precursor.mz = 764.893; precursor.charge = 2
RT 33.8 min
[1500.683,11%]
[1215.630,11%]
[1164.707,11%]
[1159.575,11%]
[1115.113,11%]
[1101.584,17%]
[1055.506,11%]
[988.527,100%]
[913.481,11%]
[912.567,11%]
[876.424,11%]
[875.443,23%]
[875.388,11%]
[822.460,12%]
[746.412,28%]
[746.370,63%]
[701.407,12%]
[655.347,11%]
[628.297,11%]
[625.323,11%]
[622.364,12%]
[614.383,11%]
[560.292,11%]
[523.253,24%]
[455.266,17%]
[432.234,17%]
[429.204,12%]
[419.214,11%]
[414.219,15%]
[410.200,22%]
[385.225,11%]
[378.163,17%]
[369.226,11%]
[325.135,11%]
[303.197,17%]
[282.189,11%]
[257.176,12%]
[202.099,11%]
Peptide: GAAGGGGILESVQEGAR [fairly high]
Mods: none | Elemental formula: C62H105N21O24 | Theoretical neutral mass: 1527.7641 Da | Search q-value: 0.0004 | Residues whose order the peaks leave open: G1-G5, S11-V12, E14-R17
Peak identities:
410.200 b7-H2O+
414.219 y4-H2O+
429.204 y8-H2O++
432.234 y4+
523.253 b8-H2O+
560.292 y5+
628.297 y13-NH3++
746.370 y7+
875.443 y8+
988.527 y9+
1101.584 y10+
1215.630 y12+

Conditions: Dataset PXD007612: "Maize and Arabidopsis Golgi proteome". Organisms in this study: Arabidopsis thaliana and Zea mays. Sucrose-gradient flotation centrifugation of membranes, optional free-flow electrophoresis fractionation, acetone precipitation, overnight trypsin digestion; nanoLC on C18 ChromXP trap and analytical columns (120 min) coupled to a TripleTOF 5600 plus. Protein digestion was performed with trypsin. Instrument used: TripleTOF 5600.